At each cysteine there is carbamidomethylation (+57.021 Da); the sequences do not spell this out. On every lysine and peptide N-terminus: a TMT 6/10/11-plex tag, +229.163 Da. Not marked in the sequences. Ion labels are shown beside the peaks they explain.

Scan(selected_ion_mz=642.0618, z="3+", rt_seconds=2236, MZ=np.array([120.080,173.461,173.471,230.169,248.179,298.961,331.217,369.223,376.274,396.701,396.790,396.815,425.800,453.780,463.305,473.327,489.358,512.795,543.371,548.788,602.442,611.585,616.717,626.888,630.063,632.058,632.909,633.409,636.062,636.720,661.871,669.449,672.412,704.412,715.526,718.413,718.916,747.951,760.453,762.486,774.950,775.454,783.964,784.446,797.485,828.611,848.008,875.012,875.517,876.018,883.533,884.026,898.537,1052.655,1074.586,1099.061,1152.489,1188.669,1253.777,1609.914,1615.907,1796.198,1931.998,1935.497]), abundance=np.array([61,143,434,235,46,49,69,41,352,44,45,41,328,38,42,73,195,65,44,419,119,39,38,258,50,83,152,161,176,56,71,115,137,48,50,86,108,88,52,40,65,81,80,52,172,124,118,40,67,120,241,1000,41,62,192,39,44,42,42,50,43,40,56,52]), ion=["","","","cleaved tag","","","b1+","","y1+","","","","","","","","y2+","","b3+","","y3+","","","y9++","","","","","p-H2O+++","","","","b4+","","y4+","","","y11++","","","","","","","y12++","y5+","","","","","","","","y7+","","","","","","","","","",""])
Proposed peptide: TVIESISDLLLIK, carrying a sodium ion in place of a proton (+21.982 Da) at an undetermined site - 90%
Source protein: Exportin-T (CTHT_0070330, G0SHK4)
Species: Chaetomium thermophilum

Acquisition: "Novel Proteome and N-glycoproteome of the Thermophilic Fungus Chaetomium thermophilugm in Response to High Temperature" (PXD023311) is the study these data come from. Source organism: Thermochaetoides thermophila. Conditions of this sample: strain: CGMCC 3.17990; material: mycelium; medium: CCM medium; time: 3 days growth; temperature: 30, 50 and 55 °C mixed in one TMT set; fraction: 2. Enzyme used for proteolysis: trypsin. Acquisition: HCD on Q Exactive Plus.